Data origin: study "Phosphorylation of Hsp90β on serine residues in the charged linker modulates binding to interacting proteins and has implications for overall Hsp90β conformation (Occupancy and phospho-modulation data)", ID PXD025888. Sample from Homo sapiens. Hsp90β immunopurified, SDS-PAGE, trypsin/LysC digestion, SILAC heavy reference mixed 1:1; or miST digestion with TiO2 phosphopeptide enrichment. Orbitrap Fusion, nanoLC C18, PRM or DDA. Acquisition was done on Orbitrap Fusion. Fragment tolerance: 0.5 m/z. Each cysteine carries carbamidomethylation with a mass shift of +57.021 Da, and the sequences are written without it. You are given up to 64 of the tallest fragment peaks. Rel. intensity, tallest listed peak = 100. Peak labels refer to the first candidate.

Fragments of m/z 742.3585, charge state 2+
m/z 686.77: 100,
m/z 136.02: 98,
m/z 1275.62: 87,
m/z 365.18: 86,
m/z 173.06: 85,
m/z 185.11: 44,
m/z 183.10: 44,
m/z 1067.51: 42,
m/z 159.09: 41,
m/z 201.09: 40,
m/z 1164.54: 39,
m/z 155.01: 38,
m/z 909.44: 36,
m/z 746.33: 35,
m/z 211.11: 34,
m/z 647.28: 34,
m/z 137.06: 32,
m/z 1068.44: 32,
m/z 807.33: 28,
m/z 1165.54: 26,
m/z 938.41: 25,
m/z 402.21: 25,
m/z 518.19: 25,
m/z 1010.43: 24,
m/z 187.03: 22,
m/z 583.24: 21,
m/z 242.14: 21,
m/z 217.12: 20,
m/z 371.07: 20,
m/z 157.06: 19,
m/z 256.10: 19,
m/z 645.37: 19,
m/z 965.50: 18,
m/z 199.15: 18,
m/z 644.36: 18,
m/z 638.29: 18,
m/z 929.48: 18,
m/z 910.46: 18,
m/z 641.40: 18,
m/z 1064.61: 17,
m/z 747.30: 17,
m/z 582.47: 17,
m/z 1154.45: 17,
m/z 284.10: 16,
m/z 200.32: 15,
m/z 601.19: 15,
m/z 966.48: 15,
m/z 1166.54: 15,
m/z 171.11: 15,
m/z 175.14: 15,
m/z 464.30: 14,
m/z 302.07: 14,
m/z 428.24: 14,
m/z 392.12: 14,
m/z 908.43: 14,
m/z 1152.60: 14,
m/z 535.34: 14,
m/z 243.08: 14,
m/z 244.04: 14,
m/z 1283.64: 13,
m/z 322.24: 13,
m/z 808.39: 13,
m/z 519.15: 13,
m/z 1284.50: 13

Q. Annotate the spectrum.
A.
- imm. Y, 136.02
- b2, 173.06
- y1, 185.11
- y9, 1067.51
- y10, 1164.54
- b2-18, 155.01
- y7, 909.44
- y6, 746.33
- y5, 647.28
- y9 M+1, 1068.44
- y10 M+1, 1165.54
- a9, 938.41
- y4, 518.19
- y8, 1010.43
- y2, 242.14
- y7 M+1, 910.46
- y6 M+1, 747.30
- b3-18, 302.07

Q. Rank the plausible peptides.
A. GDFPGTYVEYIGR(+10.01), almost certain

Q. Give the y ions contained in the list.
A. y1, y2, y4, y5, y6, y7, y8, y9 and y10.

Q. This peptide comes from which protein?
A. Phosphatidylinositol 3-kinase regulatory subunit alpha (PIK3R1, P27986), residues 67 to 79.